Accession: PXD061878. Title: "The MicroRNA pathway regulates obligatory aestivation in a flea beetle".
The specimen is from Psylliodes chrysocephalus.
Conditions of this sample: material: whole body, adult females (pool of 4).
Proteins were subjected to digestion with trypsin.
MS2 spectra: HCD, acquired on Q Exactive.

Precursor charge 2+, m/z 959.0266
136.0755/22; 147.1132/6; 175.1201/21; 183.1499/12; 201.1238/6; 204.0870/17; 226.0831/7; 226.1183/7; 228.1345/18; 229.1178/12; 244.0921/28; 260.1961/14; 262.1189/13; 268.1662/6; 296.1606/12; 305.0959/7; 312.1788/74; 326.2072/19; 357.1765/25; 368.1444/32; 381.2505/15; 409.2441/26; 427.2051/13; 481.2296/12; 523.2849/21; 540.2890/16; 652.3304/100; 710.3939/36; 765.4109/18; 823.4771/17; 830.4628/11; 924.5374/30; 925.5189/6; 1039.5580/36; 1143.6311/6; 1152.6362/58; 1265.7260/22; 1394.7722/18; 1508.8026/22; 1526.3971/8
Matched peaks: 175.1201 -> y1, 201.1238 -> internal LD-CO, 226.0831 -> internal NE-H2O, 228.1345 -> internal IN, 229.1178 -> internal LD, 244.0921 -> internal NE, 268.1662 -> a3, 296.1606 -> b3, 312.1788 -> y2, 357.1765 -> internal INE, 381.2505 -> a4, 409.2441 -> b4, 427.2051 -> y3, 523.2849 -> b5, 540.2890 -> y4, 652.3304 -> b6, 710.3939 -> y6, 765.4109 -> b7, 823.4771 -> y7, 924.5374 -> y8, 1039.5580 -> y9, 1152.6362 -> y10, 1265.7260 -> y11, 1394.7722 -> y12, 1508.8026 -> y13
Match: (-17.03)-QAIINEILDTLGLLDHR (very high)
Mass error: +1.0 ppm | Matched intensity: 77% | Bonds covered: 13 of 16 | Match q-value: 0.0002 | Species: Psylliodes chrysocephalus | Residues whose order the peaks leave open: Q1-I3, G12-L13